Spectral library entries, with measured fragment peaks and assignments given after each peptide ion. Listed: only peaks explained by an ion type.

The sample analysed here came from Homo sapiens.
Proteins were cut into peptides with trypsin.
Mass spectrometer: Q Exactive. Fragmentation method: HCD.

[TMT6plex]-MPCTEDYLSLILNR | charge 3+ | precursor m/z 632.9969
136.076   44 immonium Y
158.093   6 y1-NH3
173.129   15 int(LS-CO)
175.119   29 y1
199.181   8 int(LI-CO)
201.124   16 int(LS)
227.175   6 int(LI)
230.171   29 whole tag
251.103   14 int(DY-CO)
272.136   21 y2-NH3
279.098   6 int(DY)
289.162   8 y2
296.196   5 int(LSL-H2O)
314.208   16 int(LSL)
385.220   13 y3-NH3
402.246   31 y3
427.292   4 int(LSLI)
498.302   5 y4-NH3
515.331   42 y4
628.415   29 y5
698.421   5 y6-NH3
715.447   100 y6
791.362   7 b5
828.531   25 y7
888.376   4 b6-H2O
906.391   43 b6
991.595   8 y8
1041.461   9 a7
1069.452   12 b7
1106.617   5 y9
P(correct): 99%

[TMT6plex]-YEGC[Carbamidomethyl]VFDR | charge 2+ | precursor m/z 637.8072
120.081   24 immonium F
133.043   3 immonium C(cam)
136.076   9 immonium Y
158.093   15 y1-NH3
175.119   100 y1
218.060   3 int(GC[Carbamidomethyl])
230.170   62 whole tag
232.111   2 int(C[Carbamidomethyl]V-CO)
235.108   2 int(FD-CO)
260.107   2 int(C[Carbamidomethyl]V)
263.103   7 int(FD)
273.120   15 y2-NH3
290.146   2 y2
317.128   5 int(GC[Carbamidomethyl]V)
329.092   6 int(EGC[Carbamidomethyl]-H2O)
347.102   8 int(EGC[Carbamidomethyl])
365.240   12 a1
393.234   19 b1
420.189   9 y3-NH3
437.216   3 y3
494.282   5 a2
522.278   19 b2
536.283   3 y4
579.299   16 b3
628.801   2 p-H2O²⁺
711.335   24 a4
739.329   56 b4
753.336   28 y6
810.401   18 a5
838.397   22 b5
882.379   12 y7
957.467   2 a6
985.467   7 b6
1100.492   24 b7
P(correct): 99%